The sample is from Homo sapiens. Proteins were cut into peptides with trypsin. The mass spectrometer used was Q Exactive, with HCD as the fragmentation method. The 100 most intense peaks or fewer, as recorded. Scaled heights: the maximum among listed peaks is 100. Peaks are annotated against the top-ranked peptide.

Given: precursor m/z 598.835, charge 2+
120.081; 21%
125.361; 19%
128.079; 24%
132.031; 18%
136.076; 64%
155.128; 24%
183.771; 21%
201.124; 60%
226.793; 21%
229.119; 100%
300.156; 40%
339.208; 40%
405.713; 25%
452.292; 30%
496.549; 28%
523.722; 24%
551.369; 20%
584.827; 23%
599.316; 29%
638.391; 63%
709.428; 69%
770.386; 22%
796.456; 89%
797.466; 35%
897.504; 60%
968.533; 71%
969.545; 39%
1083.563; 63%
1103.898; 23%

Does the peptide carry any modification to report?
Yes. Reportable: a heavy SILAC label on R12.

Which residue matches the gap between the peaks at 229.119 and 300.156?
Peak-to-peak difference 71.037; matches alanine (A), residue mass 71.037.

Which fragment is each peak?
a2	201.12
b2	229.12
b3	300.16
y3	339.21
y4	452.29
y5	551.37
y6	638.39
y7	709.43
y8	796.46
y8 M+1	797.47
y9	897.50
y10	968.53
y10 M+1	969.55
y11	1083.56

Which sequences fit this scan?
#1 IDATSASVLASR(+6.02)	99%